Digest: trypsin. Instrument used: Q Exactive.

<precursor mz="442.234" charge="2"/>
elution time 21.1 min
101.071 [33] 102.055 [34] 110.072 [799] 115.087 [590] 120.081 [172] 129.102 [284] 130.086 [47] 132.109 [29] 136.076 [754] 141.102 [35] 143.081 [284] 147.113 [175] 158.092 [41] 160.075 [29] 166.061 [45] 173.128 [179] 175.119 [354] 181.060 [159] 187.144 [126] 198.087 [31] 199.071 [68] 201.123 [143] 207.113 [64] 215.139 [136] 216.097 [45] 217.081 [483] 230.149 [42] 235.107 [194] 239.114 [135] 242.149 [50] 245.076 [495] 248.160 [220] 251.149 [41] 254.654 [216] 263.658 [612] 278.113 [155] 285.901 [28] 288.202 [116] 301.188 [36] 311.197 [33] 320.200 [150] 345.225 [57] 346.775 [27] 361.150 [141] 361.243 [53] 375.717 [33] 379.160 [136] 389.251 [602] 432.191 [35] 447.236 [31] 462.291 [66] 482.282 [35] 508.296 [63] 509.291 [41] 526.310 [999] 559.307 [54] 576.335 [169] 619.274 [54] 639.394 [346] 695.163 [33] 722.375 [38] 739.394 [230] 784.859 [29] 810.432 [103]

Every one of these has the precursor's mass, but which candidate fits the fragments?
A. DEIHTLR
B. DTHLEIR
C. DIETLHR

The answer is A. Matched fragment ions of the b and y series: 8 for A, 3 for B and 3 for C.

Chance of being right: 0.99
Peak labels:
102.06  imm(E)
110.07  imm(H)
158.09  y1-17
175.12  y1
187.14  int(TL-28)
215.14  int(TL)
217.08  a2
239.11  int(HT)
245.08  b2
251.15  int(IH)
254.65  y4-18(2+)
263.66  y4(2+)
288.20  y2
311.20  y5-18(2+)
320.20  y5(2+)
375.72  y6-18(2+)
389.25  y3
508.30  y4-18
526.31  y4
639.39  y5